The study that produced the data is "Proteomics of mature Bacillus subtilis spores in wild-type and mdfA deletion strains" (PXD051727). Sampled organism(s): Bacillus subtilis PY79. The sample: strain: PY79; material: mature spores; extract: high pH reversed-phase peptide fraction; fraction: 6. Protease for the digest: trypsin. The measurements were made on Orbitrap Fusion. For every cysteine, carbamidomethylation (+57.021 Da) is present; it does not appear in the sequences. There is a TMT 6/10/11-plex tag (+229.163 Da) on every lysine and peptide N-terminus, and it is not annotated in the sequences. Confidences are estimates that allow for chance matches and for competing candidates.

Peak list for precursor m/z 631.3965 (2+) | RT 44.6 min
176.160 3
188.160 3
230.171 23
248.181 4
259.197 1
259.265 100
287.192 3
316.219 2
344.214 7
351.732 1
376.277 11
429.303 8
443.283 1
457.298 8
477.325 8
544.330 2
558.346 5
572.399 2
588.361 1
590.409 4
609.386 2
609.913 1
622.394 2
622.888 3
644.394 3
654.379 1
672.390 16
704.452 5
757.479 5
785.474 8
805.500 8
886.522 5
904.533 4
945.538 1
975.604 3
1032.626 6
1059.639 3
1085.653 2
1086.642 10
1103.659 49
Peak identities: y1 +K 376.277, y2 +T 477.325, y3 +L 590.409, y4 +N 704.452, y5 +T 805.500, y7 +GI 975.604, b1 +G 287.192, b2 +G 344.214, b3 +I 457.298, b4 +T 558.346, b5 +N 672.390, b6 +L 785.474, b7 +T 886.522, y3-18 572.399, b5-18 654.379, a1 259.197, a2 316.219, a3 429.303, a5 644.394, a6 757.479, p-18^2+ 622.394, p-17^2+ 622.888, cleaved tag 230.171
Suggested sequence: GGITNLTK (0.99)
Molecular formula: C50[13C]8H102N12[15N]2O16 | Precursor mass error: -1.8 ppm | Intensity explained: 42% | Backbone bonds with an ion: 7 of 7 | Neutral mass: 1260.778 Da